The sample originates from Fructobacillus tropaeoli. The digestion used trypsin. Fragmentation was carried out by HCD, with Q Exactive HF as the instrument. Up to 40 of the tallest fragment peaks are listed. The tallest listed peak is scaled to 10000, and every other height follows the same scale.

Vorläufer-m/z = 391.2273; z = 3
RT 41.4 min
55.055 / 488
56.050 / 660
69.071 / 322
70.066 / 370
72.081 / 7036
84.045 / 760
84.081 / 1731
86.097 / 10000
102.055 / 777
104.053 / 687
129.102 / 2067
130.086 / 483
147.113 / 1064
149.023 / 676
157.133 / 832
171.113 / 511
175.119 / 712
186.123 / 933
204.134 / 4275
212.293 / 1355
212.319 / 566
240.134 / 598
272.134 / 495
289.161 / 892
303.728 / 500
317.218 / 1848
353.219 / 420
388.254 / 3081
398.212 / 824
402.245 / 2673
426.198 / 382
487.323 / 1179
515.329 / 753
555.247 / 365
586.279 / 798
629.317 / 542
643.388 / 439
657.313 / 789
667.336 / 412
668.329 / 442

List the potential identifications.
QKGEELVALGK
Confidence: very high, 99%

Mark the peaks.
147.113  y1
204.134  y2
317.218  y3
388.254  y4
487.323  y5
129.102  y1-H2O
130.086  y1-NH3
186.123  y2-H2O
240.134  b2-NH3
426.198  b4-NH3
667.336  b6-H2O
668.329  b6-NH3
171.113  internal VA
72.081  imm. V
84.045  imm. E-H2O
84.081  imm. K-NH3
86.097  imm. L/I
102.055  imm. E
Likely interfering peptide: RPGSMGAIINR (3+, m/z 391.22): y1 175.119, y2 289.161, b4 398.212, y3 402.245, y4 515.329, b6 586.279, y6 643.388, b7 657.313